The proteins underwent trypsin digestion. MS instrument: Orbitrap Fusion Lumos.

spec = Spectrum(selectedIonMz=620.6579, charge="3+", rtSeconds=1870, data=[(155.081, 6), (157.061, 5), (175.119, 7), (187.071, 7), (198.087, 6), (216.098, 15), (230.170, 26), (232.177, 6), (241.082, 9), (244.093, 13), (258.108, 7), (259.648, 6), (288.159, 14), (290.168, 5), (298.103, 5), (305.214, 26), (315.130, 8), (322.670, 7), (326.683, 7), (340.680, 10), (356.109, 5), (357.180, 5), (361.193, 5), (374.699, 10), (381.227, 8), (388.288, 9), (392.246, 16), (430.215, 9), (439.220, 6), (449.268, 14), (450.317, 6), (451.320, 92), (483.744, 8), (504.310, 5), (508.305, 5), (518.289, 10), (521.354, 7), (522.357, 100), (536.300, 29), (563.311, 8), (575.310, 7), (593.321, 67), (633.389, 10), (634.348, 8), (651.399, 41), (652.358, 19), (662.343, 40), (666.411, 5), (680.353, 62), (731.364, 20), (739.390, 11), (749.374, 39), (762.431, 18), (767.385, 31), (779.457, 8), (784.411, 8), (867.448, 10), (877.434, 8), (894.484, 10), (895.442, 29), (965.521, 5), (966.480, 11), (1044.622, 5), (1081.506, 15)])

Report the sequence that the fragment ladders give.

The precursor m/z of 620.6579 at charge 3+ translates to a neutral mass of 1858.952 Da.

Take water plus a proton (19.018) as the start and read the y series from the C-terminus:
y1 451.320: +432.302 = K(+304.21)
y2 522.357: +71.037 = A
y3 651.399: +129.042 = E
y4 779.457: +128.058 = Q
y5 894.484: +115.027 = D
y6 965.521: +71.037 = A
From the last y ion to the intact peptide (MH+): 894.44 = a gap, not read here

b ions, from the N-terminus, starting at a proton (1.007):
b1 392.246: +391.239 = S with the terminal +304.21
b2 449.268: +57.022 = G
b3 536.300: +87.032 = S
b4 593.321: +57.021 = G
b5 680.353: +87.032 = S
b6 767.385: +87.032 = S
b7 895.442: +128.057 = Q
b8 966.480: +71.038 = A
b9 1081.506: +115.026 = D

The match is the peptide [TMTpro]-SGSGSSQADQEAK[TMTpro]. Its calculated mass is 1858.952 Da.

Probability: 99%
Interpreted peaks: 451.32 is y1 | 522.36 is y2 | 651.40 is y3 | 779.46 is y4 | 894.48 is y5 | 965.52 is y6 | 392.25 is b1 | 449.27 is b2 | 536.30 is b3 | 593.32 is b4 | 680.35 is b5 | 767.39 is b6 | 895.44 is b7 | 966.48 is b8 | 1081.51 is b9 | 633.39 is y3-H2O | 762.43 is y4-NH3 | 381.23 is y4-H2O^2+ | 518.29 is b3-H2O | 575.31 is b4-H2O | 662.34 is b5-H2O | 749.37 is b6-H2O | 877.43 is b7-H2O | 508.31 is a3 | 652.36 is a5 | 739.39 is a6 | 867.45 is a7 | 187.07 is internal AD | 198.09 is internal SQ-H2O | 216.10 is internal SQ | 244.09 is internal DQ | 258.11 is internal QE | 315.13 is internal QAD | 305.21 is intact tag